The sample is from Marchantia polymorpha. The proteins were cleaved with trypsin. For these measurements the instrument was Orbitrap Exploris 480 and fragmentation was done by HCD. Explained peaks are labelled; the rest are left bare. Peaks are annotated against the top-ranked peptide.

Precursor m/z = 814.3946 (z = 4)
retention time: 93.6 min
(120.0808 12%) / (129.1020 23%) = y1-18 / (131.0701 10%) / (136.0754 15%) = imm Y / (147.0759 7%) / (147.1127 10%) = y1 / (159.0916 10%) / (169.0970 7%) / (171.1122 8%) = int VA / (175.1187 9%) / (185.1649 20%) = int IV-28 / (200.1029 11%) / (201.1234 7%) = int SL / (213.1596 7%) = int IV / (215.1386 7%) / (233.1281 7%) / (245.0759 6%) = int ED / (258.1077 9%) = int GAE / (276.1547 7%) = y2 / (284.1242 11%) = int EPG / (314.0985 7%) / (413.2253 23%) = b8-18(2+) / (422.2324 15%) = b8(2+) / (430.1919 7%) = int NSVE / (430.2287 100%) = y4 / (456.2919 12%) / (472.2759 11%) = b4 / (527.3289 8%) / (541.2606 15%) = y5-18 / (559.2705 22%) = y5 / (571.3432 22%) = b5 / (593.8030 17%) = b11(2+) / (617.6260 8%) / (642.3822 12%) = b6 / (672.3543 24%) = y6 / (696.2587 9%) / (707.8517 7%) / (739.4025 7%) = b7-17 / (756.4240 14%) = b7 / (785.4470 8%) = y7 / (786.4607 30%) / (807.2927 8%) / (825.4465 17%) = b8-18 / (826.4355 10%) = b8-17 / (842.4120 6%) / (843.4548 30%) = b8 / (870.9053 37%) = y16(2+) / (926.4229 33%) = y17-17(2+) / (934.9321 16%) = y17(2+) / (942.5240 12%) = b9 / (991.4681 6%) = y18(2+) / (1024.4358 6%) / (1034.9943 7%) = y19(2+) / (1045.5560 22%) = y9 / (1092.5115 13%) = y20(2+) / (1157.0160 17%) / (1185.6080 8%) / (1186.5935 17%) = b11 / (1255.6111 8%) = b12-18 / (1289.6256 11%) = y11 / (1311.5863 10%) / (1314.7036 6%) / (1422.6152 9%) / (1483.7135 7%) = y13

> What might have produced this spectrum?
1. KTEIVANSVEDSLQGAEGHDEPYIIEPGEK - almost certain, 99%

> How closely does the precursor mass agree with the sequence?
With a calculated m/z of 814.3979, the error comes to -4.1 ppm.